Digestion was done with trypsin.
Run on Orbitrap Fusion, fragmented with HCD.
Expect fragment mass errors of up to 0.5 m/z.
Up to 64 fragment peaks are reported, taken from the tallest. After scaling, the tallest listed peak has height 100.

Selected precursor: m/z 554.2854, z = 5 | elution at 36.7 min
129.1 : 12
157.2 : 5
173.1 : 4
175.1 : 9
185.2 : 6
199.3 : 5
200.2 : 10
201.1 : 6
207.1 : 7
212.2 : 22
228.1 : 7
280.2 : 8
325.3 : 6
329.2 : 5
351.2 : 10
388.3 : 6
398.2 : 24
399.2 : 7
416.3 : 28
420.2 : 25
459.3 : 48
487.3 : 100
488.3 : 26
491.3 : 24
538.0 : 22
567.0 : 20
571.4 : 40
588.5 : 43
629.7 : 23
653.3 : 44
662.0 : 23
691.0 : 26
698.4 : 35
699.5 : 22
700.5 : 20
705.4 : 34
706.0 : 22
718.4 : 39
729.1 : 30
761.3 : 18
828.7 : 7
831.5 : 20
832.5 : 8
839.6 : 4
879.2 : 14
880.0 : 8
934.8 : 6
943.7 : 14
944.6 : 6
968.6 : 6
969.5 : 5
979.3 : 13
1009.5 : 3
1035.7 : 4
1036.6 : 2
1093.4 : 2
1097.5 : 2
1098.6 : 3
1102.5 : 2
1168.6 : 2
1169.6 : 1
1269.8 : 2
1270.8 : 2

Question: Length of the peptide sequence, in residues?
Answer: It has 26 residues.

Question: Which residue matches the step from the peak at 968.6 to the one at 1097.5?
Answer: The distance between the peaks is 128.9, which fits the residue mass of glutamate (E), 129.0.

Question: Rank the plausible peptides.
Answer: RTASAPNLAETEKETAEHLNLAGTSR
How sure: 99%
Alternative assignments: -

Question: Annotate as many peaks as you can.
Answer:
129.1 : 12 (a1)
157.2 : 5 (y1-H2O)
173.1 : 4 (n/a)
175.1 : 9 (y1)
185.2 : 6 (n/a)
199.3 : 5 (n/a)
200.2 : 10 (n/a)
201.1 : 6 (n/a)
207.1 : 7 (n/a)
212.2 : 22 (n/a)
228.1 : 7 (n/a)
280.2 : 8 (n/a)
325.3 : 6 (n/a)
329.2 : 5 (b3)
351.2 : 10 (n/a)
388.3 : 6 (a4)
398.2 : 24 (b4-H2O)
399.2 : 7 (n/a)
416.3 : 28 (b4 or y8^2)
420.2 : 25 (y4)
459.3 : 48 (a5)
487.3 : 100 (b5)
488.3 : 26 (b5+i)
491.3 : 24 (y5)
538.0 : 22 (n/a)
567.0 : 20 (n/a)
571.4 : 40 (n/a)
588.5 : 43 (n/a)
629.7 : 23 (y17^3)
653.3 : 44 (y18^3)
662.0 : 23 (n/a)
691.0 : 26 (y13-H2O^2 or y19^3)
698.4 : 35 (b7)
699.5 : 22 (n/a)
700.5 : 20 (n/a)
705.4 : 34 (n/a)
706.0 : 22 (n/a)
718.4 : 39 (y7)
729.1 : 30 (y20^3)
761.3 : 18 (y21^3)
828.7 : 7 (y15^2)
831.5 : 20 (y8)
832.5 : 8 (y8+i)
839.6 : 4 (n/a)
879.2 : 14 (y16^2)
880.0 : 8 (n/a)
934.8 : 6 (n/a)
943.7 : 14 (y17^2)
944.6 : 6 (n/a)
968.6 : 6 (y9)
969.5 : 5 (n/a)
979.3 : 13 (y18^2)
1009.5 : 3 (n/a)
1035.7 : 4 (y19^2)
1036.6 : 2 (n/a)
1093.4 : 2 (n/a)
1097.5 : 2 (y10)
1098.6 : 3 (n/a)
1102.5 : 2 (n/a)
1168.6 : 2 (y11)
1169.6 : 1 (y11+i)
1269.8 : 2 (y12)
1270.8 : 2 (y12+i)